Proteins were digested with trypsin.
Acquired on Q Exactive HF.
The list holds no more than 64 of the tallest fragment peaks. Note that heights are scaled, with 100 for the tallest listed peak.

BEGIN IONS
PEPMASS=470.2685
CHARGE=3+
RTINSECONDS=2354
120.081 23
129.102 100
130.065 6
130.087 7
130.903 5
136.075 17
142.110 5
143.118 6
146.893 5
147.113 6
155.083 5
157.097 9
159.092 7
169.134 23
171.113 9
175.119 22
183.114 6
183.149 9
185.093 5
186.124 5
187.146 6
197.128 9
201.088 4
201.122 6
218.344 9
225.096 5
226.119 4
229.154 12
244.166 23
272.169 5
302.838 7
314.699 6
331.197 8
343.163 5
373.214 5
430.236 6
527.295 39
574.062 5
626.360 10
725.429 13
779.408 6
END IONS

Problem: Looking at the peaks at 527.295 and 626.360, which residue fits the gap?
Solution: That is a gap of 99.065, so it matches valine (V) (residue mass 99.068).

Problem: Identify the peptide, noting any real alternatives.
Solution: GVDGIGGKVVPGPTR
Chance of being right: 99%

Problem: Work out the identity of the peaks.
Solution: a2 at 129.102, y5 at 527.295, internal-VP-CO at 169.134, y1 at 175.119, y7 at 725.429, y6 at 626.360, b2 at 157.097, internal-VP at 197.128, internal-GI at 171.113, y4 at 430.236, internal-GI-CO at 143.118, internal-GK at 186.124, internal-PG at 155.083, y3 at 373.214, internal-DGIG at 343.163

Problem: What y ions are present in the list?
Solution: y1, y3, y4, y5, y6 and y7.

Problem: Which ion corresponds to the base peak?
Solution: The signal at m/z 129.102 corresponds to a2, namely the first 2 residues (GV), charge 1+, minus CO.

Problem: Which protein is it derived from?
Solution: Allergen Asp f 4 (AFUA_2G03830, O60024, Aspergillus fumigatus), residues 299 to 313.

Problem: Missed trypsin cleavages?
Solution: The chain stayed uncut after K8, which makes 1.